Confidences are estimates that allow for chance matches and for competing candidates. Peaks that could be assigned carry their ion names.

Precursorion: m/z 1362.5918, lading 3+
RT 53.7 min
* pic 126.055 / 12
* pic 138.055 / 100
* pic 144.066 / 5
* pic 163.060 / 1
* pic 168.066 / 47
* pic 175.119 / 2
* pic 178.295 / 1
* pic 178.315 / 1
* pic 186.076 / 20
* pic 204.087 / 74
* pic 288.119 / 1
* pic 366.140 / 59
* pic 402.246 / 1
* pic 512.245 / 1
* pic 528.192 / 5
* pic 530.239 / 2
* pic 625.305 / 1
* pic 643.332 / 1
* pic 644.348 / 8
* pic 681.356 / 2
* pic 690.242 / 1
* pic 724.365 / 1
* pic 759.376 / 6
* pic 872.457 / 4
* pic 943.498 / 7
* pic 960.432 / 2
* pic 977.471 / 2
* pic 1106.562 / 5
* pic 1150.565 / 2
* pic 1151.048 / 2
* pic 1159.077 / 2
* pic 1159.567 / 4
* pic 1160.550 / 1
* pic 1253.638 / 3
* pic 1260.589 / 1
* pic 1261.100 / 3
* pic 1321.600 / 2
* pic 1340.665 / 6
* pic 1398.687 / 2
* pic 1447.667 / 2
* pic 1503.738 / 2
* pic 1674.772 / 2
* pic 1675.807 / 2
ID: unidentified

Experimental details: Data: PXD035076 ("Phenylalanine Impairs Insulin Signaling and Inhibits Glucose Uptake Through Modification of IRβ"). Organism: Homo sapiens. Sample details: strain: HepG2; material: cells; genotype: ectopic expression of FLAG-tagged insulin receptor; extract: anti-FLAG immunoprecipitation of insulin receptor, on-bead trypsin digest. Digestion of the proteins employed trypsin. Tandem mass spectra were obtained on Orbitrap Fusion Lumos by means of HCD fragmentation.